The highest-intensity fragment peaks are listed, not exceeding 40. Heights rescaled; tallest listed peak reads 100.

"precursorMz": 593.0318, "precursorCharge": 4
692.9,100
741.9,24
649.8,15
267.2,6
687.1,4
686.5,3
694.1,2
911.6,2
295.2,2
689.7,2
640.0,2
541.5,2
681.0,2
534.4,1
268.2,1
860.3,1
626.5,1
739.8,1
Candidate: FFEARPEDVNPPKED(cam)YGSSK - long shot; FFEARPEDVNPPKE(cam)DYGSSK - long shot; FFEARPEDVNPPK(cam)EDYGSSK - long shot
The site of the modification is ambiguous.
Observed mass: 2368.098 Da
Explained peaks under the best match:
| m/z | ion |
|---|---|
| 267.2 | a2 |
| 295.2 | b2 |
| 649.8 | y17 3+ |
| 686.5 | y18-H2O 3+ |
| 741.9 | b19 3+ |

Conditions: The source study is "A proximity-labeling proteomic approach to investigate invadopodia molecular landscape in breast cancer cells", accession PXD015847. The sample is from Homo sapiens. Conditions of this sample: strain: MDA-MB-231; material: cells; extract: avidin pulldown of biotinylated proteins. Enzyme: trypsin. Analysis was carried out on LTQ Orbitrap Velos. Low-resolution MS/MS; allow 0.5 m/z on fragment masses.